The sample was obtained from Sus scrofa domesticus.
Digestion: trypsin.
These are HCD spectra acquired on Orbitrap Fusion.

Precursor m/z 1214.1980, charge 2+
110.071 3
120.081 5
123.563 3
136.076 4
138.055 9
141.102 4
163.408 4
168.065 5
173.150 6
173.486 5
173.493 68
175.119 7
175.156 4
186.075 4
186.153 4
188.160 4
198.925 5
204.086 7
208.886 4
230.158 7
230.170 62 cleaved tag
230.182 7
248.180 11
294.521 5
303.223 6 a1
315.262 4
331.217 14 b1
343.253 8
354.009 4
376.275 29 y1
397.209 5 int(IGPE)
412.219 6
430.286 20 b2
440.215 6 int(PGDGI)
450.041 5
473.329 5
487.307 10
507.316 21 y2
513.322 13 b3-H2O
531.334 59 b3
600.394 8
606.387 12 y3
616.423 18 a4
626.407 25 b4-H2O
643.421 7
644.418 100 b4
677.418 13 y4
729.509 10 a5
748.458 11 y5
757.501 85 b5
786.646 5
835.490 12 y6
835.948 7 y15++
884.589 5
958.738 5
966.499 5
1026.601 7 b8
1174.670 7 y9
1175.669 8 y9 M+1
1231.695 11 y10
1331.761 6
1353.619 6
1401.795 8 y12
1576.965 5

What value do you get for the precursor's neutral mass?
2426.381 Da, obtained as 2 × (m/z − 1.00728).

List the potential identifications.
(+229.16)-TVTLIPGDGIGPEISAAVMK(+229.16)
Posterior probability: 99%

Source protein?
Isocitrate dehydrogenase [NAD] subunit alpha, mitochondrial (IDH3A, P56471), residues 33 to 52 (not unique: other genes encoding it, 5).

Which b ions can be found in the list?
b1, b2, b3, b4, b5 and b8.